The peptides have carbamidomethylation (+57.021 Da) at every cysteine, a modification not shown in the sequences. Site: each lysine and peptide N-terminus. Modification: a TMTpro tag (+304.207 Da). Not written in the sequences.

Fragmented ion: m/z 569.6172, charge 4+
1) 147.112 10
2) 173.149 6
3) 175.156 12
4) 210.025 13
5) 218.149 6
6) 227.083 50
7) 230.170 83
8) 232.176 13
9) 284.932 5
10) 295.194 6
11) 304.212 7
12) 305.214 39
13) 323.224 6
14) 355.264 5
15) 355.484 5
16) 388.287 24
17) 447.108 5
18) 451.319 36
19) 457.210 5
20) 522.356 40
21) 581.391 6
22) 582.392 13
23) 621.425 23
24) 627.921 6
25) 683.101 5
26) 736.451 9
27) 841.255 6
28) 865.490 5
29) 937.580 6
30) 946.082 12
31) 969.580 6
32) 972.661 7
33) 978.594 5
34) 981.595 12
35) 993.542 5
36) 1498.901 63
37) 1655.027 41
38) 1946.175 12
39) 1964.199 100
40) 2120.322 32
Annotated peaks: 451.319 (y1), 522.356 (y2), 621.425 (y3), 736.451 (y4), 865.490 (y5), 1655.027 (b6), 305.214 (tag ion)
Peptide call: KLKQEDVAK
Confidence: almost certain
Modifications: only the fixed ones
Molecular formula: C78[13C]28H183N17[15N]8O27
Monoisotopic mass: 2274.4417 Da
Intensity explained: 26%
Observed mass: 2274.440 Da

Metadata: Proteins were cut into peptides with trypsin. Source instrument: Orbitrap Exploris 480. Charge deconvolution was applied to those fragments whose charge was readable.